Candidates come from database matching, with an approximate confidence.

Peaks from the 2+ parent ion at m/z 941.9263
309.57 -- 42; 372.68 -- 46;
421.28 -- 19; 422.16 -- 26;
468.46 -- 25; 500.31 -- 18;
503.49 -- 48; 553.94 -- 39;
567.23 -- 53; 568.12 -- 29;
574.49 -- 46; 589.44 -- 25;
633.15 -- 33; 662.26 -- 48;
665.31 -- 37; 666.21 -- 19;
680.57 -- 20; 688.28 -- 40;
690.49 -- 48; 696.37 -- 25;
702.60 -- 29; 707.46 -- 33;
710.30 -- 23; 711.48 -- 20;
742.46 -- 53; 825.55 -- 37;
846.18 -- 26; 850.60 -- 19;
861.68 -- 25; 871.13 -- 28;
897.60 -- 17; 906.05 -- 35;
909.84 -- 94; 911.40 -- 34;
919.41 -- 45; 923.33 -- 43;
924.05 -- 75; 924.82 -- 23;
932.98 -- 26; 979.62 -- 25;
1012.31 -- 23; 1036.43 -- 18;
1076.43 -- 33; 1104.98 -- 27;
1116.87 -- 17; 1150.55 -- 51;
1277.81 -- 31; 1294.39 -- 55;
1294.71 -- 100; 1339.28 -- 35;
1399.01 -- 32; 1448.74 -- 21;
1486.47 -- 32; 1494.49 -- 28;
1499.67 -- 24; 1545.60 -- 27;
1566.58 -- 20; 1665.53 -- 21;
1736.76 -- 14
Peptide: GASTSGQGSGGGSM[Oxidation]GNALSGVK
Confidence: fairly high
Elemental formula: C72H123N25O32S; Backbone bonds with an ion: 9 of 21; Source protein: Peptide-methionine (R)-S-oxide reductase (AB1Y20_018861, A0AB34JTB8); Species: Prymnesium parvum; Neutral mass: 1881.838 Da; Residues whose order the peaks leave open: G1-T4, S5-Q7, G8-S9, S13-G15, L18-V21
Assignments: 503.49 -> y5+ | 574.49 -> y6+ | 688.28 -> y7+ | 979.62 -> y10+ | 1036.43 -> y11+ | 1150.55 -> y13+ | 1294.71 -> y15+ | 1566.58 -> y18+ | 589.44 -> b7+ | 1736.76 -> b21+ | 932.98 -> prec-H2O++

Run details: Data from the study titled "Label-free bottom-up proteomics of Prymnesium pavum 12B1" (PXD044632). The sample is from Prymnesium parvum. The sample: strain: 12B1; material: lyophilized cell pellet; extract: tryptic peptides (urea/SDS lysate). The peptides come from proteins digested with trypsin. MS instrument: Orbitrap Fusion | fragmentation: CID. MS2 resolution: low (0.5 m/z tolerance).